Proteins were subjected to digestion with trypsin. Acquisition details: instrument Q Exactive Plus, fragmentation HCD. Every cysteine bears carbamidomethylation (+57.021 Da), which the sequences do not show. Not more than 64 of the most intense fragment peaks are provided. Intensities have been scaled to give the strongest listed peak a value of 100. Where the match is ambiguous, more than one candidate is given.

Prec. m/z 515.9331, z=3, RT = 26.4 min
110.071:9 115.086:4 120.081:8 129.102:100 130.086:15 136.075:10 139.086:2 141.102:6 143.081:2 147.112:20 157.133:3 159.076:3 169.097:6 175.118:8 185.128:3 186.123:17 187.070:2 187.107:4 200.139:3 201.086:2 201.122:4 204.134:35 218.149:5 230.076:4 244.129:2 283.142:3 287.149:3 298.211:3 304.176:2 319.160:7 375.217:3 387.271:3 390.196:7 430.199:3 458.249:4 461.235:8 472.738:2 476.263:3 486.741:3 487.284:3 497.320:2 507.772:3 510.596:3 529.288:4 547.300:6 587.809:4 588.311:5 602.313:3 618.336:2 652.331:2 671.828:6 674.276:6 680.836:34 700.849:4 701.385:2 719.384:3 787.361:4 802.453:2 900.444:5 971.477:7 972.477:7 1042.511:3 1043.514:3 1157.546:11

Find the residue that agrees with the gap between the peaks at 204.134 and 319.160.
Taking the difference yields 115.026, in agreement with asparagine (N) with deamidation, residue mass 115.027.

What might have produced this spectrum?
GKGQ[Deamidated]ERSDLLAAN[Deamidated]GK, probable, 95%

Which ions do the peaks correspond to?
129.10 = y1-H2O | 130.09 = y1-NH3 | 147.11 = y1 | 169.10 = b2-NH3 | 186.12 = b2 | 187.11 = y2-NH3 | 204.13 = y2 | 298.21 = internal LLA | 319.16 = y3 | 390.20 = y4 | 430.20 = b8++ | 461.24 = y5 | 486.74 = b9++ | 587.81 = y11++ | 588.31 = y11++ 13C | 652.33 = y12++ | 671.83 = b13++ | 680.84 = y13++ | 972.48 = b9

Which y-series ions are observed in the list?
y1, y2, y3, y4, y5, y11, y12 and y13.